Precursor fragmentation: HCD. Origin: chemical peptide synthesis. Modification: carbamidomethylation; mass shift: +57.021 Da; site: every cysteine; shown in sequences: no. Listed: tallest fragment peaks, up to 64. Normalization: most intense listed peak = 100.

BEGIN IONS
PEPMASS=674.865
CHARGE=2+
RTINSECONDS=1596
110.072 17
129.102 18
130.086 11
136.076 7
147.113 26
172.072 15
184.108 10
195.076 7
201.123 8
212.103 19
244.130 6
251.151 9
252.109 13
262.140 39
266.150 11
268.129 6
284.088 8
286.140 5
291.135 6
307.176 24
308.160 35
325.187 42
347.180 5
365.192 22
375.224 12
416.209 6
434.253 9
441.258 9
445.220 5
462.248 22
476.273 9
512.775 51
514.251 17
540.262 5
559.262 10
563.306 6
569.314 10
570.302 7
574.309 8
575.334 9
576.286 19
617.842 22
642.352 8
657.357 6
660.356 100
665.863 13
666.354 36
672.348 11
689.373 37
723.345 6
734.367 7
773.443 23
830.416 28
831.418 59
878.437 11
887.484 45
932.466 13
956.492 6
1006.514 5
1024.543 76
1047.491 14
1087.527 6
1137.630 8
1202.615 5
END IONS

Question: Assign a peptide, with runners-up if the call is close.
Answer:
1. NPIHNIPSTLDK - 0.99

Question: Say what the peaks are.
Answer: 110.07 imm. H | 129.10 y_1-H2O | 130.09 y_1-NH3 | 147.11 y_1 | 184.11 a_2 | 195.08 b_2-NH3 | 212.10 b_2 | 244.13 y_2-H2O | 251.15 int(IH) | 252.11 int(HN) | 262.14 y_2 | 268.13 int(PST-H2O) | 286.14 int(PST) | 307.18 b_3-H2O | 308.16 b_3-NH3 | 325.19 b_3 | 365.19 int(IHN) | 375.22 y_3 | 434.25 a_4 | 445.22 b_4-NH3 | 462.25 b_4 | 476.27 y_4 | 512.78 y_9^2 | 514.25 int(PSTLD) | 559.26 b_5-NH3 | 563.31 y_5 | 569.31 y_10^2 | 575.33 int(PIHNI) | 576.29 b_5 | 617.84 y_11^2 | 642.35 y_6-H2O | 660.36 y_6 | 665.86 precursor-H2O^2 | 666.35 precursor-NH3^2 | 672.35 b_6-NH3 | 689.37 b_6 | 773.44 y_7 | 887.48 y_8 | 956.49 b_9-H2O | 1024.54 y_9 | 1137.63 y_10 | 1202.62 b_11

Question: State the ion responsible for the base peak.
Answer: Ion: y_6. m/z: 660.356. Corresponds to the last 6 residues (PSTLDK), charge 1+.

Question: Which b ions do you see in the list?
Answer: b2, b3, b4, b5, b6 and b11.

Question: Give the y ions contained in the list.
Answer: y1, y2, y3, y4, y5, y6, y7, y8, y9, y10 and y11.

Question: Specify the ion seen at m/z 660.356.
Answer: m/z 660.356 is labelled y_6, which refers to the last 6 residues (PSTLDK), charge 1+.